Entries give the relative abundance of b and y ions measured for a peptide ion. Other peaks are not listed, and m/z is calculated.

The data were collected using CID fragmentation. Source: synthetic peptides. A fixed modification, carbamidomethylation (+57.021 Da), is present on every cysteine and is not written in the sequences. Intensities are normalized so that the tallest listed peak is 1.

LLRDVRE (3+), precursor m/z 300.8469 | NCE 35
{148.060, 0.01} y1+
{227.175, 0.02} b2+
{249.655, 0.04} b4++
{337.683, 0.25} y5++
{377.240, 0.05} b6++
{394.225, 1.00} y6++
{403.230, 0.03} y3+

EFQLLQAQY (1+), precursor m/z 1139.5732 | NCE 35
{381.177, 0.04} y3+
{405.177, 0.13} b3+
{509.235, 0.22} y4+
{518.261, 0.18} b4+
{622.320, 0.16} y5+
{631.345, 0.51} b5+
{735.404, 0.07} y6+
{759.404, 0.47} b6+
{830.441, 1.00} b7+
{863.462, 0.07} y7+
{958.499, 0.64} b8+
{1010.531, 0.02} y8+

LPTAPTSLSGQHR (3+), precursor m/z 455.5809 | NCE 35
{175.119, 0.04} y1+
{211.144, 0.18} b2+
{249.133, 0.02} y4++
{292.649, 0.08} y5++
{312.178, 0.06} y2+
{349.191, 0.06} y6++
{383.229, 0.08} b4+
{440.236, 0.12} y3+
{443.230, 0.16} y8++
{491.757, 0.35} y9++
{497.258, 0.08} y4+
{577.799, 1.00} y11++
{581.329, 0.04} b6+
{584.290, 0.20} y5+
{595.812, 0.04} b12++
{626.326, 0.65} y12++
{668.361, 0.08} b7+
{697.374, 0.04} y6+
{781.445, 0.04} b8+